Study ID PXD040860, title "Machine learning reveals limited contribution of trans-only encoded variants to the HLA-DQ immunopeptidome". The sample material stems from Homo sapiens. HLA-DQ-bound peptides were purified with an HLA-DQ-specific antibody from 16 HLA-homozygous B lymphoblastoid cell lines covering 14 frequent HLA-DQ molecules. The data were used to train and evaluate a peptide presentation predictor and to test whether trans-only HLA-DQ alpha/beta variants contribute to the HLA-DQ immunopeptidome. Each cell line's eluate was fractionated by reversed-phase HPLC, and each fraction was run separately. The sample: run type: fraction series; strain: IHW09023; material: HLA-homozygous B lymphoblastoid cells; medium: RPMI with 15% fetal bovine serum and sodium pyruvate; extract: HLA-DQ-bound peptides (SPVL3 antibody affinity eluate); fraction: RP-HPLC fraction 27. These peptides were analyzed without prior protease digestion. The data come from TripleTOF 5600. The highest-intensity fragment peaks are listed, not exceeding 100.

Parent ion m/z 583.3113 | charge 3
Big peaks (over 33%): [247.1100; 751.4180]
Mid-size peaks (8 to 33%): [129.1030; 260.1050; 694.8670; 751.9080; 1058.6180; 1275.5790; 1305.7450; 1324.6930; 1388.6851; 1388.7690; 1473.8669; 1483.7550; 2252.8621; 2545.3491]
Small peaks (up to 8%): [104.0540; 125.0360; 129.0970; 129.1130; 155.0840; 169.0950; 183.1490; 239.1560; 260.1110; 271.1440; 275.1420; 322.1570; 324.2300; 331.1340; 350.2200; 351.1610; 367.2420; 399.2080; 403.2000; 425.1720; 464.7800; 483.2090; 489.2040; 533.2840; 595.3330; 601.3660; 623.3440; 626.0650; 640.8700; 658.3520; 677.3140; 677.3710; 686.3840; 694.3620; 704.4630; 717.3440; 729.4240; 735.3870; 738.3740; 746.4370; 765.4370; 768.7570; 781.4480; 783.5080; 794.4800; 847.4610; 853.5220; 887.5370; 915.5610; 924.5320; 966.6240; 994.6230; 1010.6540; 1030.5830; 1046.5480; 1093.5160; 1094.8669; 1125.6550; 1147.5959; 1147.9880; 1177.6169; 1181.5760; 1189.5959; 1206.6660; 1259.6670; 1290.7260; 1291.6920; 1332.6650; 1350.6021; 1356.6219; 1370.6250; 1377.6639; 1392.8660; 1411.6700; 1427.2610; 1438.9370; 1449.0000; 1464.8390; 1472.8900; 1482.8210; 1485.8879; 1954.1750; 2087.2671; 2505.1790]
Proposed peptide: KMRM[+15.9949]ATPLLMQALPM (confidence 0.55); alternatively KM[+15.9949]RMATPLLMQALPM (confidence 0.35)
From protein: HLA class II histocompatibility antigen gamma chain (CD74, P04233)
Position in protein: 106-120
Organism: Homo sapiens
Labelled peaks, taking the likeliest candidate:
y2+	247.1100
y12+	1332.6650
b6+	735.3870
b9+	1058.6180
b10+	1189.5959
b10++	595.3330
b12+	1388.6851
b12++	694.8670
b13++	751.4180
b3-NH3+	399.2080
b6-H2O+	717.3440
b13-H2O+	1483.7550
a9+	1030.5830
int. PLL	324.2300
immonium M	104.0540
immonium R	129.1130
b13++ isotope	751.9080